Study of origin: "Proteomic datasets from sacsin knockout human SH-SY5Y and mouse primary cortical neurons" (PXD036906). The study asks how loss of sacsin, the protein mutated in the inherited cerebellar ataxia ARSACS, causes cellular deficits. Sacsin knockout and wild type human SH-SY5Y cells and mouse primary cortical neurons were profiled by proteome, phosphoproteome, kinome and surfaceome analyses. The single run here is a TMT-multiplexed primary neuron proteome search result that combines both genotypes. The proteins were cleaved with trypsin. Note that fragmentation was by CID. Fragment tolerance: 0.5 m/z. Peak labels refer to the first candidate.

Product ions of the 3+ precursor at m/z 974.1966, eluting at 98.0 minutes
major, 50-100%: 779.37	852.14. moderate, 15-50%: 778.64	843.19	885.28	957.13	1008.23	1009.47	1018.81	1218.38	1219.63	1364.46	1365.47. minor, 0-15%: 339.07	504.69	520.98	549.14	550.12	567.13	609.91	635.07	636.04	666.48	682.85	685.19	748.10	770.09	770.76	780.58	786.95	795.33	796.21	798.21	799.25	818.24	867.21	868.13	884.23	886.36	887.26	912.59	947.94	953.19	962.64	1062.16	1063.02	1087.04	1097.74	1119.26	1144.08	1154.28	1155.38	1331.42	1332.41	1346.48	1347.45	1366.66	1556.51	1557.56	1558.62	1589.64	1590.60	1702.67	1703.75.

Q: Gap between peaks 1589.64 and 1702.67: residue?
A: A residue mass of 113.08, that of leucine or isoleucine (L/I), matches the observed gap of 113.03.

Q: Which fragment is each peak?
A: 852.14: b(14)^2+ | 779.37: y(14)^2+ | 1018.81: y(19)^2+ | 1218.38: y(11) | 885.28: b(6) | 1364.46: b(11) | 1008.23: y(9) | 957.13: b(16)^2+ | 843.19: b(14)-H2O^2+ or b(14)-NH3^2+ | 798.21: b(5) | 609.91: y(11)^2+ | 912.59: y(17)^2+ | 666.48: y(12)^2+ | 886.36: b(6) 13C | 682.85: b(11)^2+ | 1556.51: y(14) | 795.33: b(13)^2+ | 1703.75: b(14) 13C | 635.07: y(6) | 1702.67: b(14) | 504.69: y(9)^2+ | 799.25: b(5) 13C | 867.21: b(6)-H2O | 947.94: b(16)-H2O^2+ | 748.10: y(7) | 884.23: y(16)^2+ | 1589.64: b(13) | 1347.45: b(11)-NH3 | 1154.28: b(9) | 1331.42: y(12) | 1590.60: b(13) 13C | 1087.04: b(18)^2+ | 1346.48: b(11)-H2O | 520.98: y(5) | 685.19: b(4) | 636.04: y(6) 13C | 868.13: b(6)-H2O 13C

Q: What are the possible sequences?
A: (+229.16)-NVNQLSPDGPLPQLPLPYINSSATR (0.99)

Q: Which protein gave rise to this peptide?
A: Trafficking protein particle complex 8 (Trappc8, A0A286YCX6), residues 652 to 676.

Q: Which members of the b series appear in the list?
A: b4, b5, b6, b9, b11, b13, b14, b16 and b18.

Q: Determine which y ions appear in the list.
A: y5, y6, y7, y9, y11, y12, y14, y16, y17 and y19.

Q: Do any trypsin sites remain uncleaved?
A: Missed sites: 0.